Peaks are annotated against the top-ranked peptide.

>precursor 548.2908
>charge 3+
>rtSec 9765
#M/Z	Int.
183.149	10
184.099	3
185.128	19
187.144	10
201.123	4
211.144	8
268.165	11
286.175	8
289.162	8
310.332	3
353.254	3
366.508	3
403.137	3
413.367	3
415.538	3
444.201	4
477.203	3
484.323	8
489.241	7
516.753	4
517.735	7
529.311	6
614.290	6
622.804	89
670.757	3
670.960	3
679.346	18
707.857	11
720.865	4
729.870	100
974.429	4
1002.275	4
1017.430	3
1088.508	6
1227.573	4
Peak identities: {"183.149": "int. LP-28", "185.128": "b(2)", "211.144": "int. LP", "268.165": "b(3)-18", "286.175": "b(3)", "289.162": "y(3)", "444.201": "y(8)^2", "517.735": "y(9)^2", "614.290": "y(11)-17^2", "622.804": "y(11)^2", "679.346": "y(12)^2", "720.865": "y(13)-18^2", "729.870": "y(13)^2", "1017.430": "y(9)-17", "1227.573": "y(11)-17"}
Candidate peptides: {"AITLPIFYNVAEGGR with a sodium ion in place of a proton (+21.982 Da) (unlocalised)": "tentative"}
Measured neutral mass: 1641.851 Da

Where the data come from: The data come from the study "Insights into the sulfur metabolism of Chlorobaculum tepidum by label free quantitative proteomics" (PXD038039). Taxonomy: Chlorobaculum tepidum TLS. Cleavage enzyme: trypsin. Fragmentation type: HCD.